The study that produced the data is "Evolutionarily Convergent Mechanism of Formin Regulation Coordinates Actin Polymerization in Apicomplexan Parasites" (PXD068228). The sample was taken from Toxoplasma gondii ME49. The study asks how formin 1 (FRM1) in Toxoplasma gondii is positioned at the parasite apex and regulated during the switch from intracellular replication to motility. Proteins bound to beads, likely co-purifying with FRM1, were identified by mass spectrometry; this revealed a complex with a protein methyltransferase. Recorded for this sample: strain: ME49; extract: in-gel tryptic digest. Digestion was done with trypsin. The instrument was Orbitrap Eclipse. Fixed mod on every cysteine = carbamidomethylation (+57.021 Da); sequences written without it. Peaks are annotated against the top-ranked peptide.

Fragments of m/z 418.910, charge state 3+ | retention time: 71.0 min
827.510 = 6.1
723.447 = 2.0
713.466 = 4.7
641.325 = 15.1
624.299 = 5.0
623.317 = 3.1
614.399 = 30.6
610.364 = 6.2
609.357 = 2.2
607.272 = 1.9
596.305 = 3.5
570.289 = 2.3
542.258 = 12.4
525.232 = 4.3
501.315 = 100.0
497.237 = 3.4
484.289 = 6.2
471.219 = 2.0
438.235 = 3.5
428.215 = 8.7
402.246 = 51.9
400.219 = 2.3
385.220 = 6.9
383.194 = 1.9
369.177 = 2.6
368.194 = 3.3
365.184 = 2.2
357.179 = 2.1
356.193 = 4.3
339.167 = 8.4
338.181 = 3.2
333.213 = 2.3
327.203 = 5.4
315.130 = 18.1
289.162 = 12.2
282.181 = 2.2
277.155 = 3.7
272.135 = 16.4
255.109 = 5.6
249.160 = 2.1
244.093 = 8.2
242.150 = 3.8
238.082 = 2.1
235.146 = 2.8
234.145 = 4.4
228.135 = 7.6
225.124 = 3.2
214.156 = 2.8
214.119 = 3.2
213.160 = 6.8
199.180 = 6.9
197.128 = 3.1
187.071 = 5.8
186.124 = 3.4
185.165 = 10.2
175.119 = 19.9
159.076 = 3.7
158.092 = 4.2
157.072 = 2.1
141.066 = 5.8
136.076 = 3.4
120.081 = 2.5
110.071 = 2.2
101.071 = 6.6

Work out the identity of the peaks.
[(501.32, "y4+"), (402.25, "y3+"), (614.40, "y5+"), (175.12, "y1+"), (315.13, "b3+"), (272.14, "y2-NH3+"), (641.33, "b6+"), (542.26, "b5+"), (289.16, "y2+"), (185.17, "int. VL-CO"), (428.22, "b4+"), (244.09, "int. DQ"), (228.14, "int. LN"), (385.22, "y3-NH3+"), (213.16, "int. VL"), (101.07, "immonium Q"), (484.29, "y4-NH3+"), (827.51, "y7+"), (187.07, "b2+"), (327.20, "int. LNV"), (624.30, "b6-NH3+"), (713.47, "y6+"), (525.23, "b5-NH3+"), (356.19, "int. QLN"), (158.09, "y1-NH3+"), (242.15, "int. QL"), (159.08, "a2+"), (186.12, "int. NV-CO"), (214.12, "int. NV"), (623.32, "b6-H2O+"), (214.16, "int. QL-CO"), (400.22, "a4+"), (357.18, "int. DQL"), (471.22, "int. DQLN")]

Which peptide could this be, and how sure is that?
ADQLNVLVLNR
Est. probability: 99%

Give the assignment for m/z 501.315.
m/z 501.315 is y4+: the last 4 residues (VLNR), charge 1+.

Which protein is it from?
Ribosomal protein RPL32 (RPL32, A0A125YTP4), residues 114 to 124.